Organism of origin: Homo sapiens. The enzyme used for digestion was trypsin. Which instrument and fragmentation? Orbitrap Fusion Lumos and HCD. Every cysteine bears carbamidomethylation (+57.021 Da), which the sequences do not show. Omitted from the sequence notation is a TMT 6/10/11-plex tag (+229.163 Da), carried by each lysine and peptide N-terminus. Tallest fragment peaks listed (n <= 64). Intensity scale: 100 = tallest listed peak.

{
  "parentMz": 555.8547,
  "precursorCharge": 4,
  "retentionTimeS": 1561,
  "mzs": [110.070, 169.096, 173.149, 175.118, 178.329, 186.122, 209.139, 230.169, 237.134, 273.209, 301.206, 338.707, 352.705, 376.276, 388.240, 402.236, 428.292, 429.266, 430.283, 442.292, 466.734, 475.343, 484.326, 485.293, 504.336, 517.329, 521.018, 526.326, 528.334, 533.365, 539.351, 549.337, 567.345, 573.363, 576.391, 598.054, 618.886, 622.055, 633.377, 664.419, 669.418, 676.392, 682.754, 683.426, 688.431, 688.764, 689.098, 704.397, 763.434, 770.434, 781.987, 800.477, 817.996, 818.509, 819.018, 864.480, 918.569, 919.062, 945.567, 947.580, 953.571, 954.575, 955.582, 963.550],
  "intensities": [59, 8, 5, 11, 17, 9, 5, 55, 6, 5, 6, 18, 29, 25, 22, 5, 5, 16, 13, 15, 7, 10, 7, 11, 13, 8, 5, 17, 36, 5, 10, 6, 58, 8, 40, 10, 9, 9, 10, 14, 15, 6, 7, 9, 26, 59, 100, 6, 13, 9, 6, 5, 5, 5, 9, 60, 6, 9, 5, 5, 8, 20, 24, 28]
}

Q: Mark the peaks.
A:
imm. H	110.070
cleaved tag	230.169
y1	376.276
b3	526.326
b2	429.266
y7^2	669.418
b4^2	442.292
y2	504.336
y9^3	598.054
y3	633.377
y4	770.434
b7^3	484.326
b1	301.206
a1	273.209

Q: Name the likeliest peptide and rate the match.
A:
1) AQPKPLKHEQK | 0.99